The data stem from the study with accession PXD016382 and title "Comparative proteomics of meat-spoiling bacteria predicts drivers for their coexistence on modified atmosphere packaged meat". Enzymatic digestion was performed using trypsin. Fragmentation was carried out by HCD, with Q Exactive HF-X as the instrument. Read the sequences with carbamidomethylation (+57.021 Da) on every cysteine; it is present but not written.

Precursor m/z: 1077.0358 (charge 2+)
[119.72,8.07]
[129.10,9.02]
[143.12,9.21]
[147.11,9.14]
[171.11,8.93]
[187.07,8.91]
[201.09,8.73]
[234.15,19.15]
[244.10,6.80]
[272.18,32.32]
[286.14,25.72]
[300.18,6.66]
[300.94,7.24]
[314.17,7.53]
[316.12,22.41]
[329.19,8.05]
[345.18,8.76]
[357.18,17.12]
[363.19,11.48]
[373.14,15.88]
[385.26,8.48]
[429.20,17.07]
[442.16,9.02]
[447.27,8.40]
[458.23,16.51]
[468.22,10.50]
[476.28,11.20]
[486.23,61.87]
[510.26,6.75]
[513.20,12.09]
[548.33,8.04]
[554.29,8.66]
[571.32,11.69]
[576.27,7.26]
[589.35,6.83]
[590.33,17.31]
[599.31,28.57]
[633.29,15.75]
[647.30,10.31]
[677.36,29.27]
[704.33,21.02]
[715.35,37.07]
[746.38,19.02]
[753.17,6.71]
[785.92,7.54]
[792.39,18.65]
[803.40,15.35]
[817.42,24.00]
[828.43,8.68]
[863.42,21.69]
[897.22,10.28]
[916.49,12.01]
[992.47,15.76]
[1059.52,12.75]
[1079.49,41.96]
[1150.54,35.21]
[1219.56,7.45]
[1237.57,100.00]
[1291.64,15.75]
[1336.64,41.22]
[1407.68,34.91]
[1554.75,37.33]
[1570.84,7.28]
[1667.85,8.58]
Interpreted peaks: 129.10 y1-H2O, 143.12 a2, 147.11 y1, 171.11 b2, 187.07 internal DA, 201.09 internal AE, 234.15 y2, 286.14 b3, 314.17 internal AEI, 316.12 internal DAE, 329.19 a4, 345.18 y3-H2O, 357.18 b4, 363.19 y3, 429.20 internal IDAE, 458.23 a5, 468.22 b5-H2O, 476.28 y4, 486.23 b5, 571.32 a6, 599.31 b6, 677.36 y6, 746.38 b7, 792.39 y7, 817.42 b8, 863.42 y8, 916.49 b9, 992.47 y9, 1079.49 y10, 1150.54 y11, 1219.56 y12-H2O, 1237.57 y12, 1336.64 y13, 1407.68 y14, 1554.75 y15, 1667.85 y16
Best candidate: GIDAEIFAVSASEADSNLESK
Assignment confidence: firm
Precursor mass error: +18.5 ppm; Intensity explained: 70%; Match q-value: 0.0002; From protein: PTS sugar transporter subunit IIB (RAK27_08310, A0AAW9K8Q3); Species: Carnobacterium maltaromaticum; Order not fixed by the main ion series: G1-I2, S16-N17